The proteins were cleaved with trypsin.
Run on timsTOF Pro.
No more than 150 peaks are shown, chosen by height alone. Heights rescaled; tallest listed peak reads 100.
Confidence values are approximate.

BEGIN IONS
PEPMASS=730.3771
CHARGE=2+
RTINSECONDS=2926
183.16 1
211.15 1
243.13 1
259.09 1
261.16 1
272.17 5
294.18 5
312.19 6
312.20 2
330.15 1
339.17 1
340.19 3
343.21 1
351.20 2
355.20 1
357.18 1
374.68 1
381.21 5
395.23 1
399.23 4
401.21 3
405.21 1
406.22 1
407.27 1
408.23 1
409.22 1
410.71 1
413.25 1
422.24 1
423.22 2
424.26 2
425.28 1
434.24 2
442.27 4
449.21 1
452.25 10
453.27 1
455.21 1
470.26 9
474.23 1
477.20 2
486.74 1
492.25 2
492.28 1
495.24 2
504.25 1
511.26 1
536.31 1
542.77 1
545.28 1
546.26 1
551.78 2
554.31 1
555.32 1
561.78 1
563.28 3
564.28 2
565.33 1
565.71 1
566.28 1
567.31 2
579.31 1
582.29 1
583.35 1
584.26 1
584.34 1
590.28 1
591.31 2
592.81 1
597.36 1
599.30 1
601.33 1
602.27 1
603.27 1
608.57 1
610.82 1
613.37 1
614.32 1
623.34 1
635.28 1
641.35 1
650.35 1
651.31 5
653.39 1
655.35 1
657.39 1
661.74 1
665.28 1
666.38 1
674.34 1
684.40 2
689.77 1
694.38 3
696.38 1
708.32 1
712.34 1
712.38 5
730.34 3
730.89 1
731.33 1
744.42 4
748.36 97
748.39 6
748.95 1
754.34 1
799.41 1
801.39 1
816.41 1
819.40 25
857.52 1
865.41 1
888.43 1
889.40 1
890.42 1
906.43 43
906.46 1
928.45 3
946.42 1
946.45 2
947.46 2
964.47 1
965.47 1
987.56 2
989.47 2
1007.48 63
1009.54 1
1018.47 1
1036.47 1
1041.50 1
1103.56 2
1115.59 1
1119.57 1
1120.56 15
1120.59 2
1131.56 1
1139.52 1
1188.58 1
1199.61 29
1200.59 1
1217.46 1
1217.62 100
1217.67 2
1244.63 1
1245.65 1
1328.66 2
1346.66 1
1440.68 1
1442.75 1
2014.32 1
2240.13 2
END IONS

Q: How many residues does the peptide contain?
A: It has 13 residues.

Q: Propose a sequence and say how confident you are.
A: LEPLTSAPSYEPR
Estimated confidence: 99%

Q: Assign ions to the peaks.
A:
int PL 211.15
b2 243.13
y2 272.17
a3 312.19
b3 340.19
int TSAP 357.18
y6^2+ 374.68
int PLTS 399.23
y3 401.21
a4 425.28
b4 453.27
int PLTSA 470.26
int PSYE 477.20
y9-H2O^2+ 495.24
y9^2+ 504.25
b5-H2O 536.31
y10-H2O^2+ 551.78
b5 554.31
int PLTSAP 567.31
b6-H2O 623.34
b6 641.35
y5 651.31
a7 684.40
b7-H2O 694.38
b7 712.38
y6 748.36
y7-H2O 801.39
y7 819.40
y8-NH3 889.40
y8 906.43
y9-H2O 989.47
y9 1007.48
y10 1120.56
b11 1188.58
y11-H2O 1199.61
y11-NH3 1200.59
y11 1217.62
y12-H2O 1328.66
y12 1346.66

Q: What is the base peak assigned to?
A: At m/z 1217.62: y11, corresponding to the last 11 residues (PLTSAPSYEPR), charge 1+.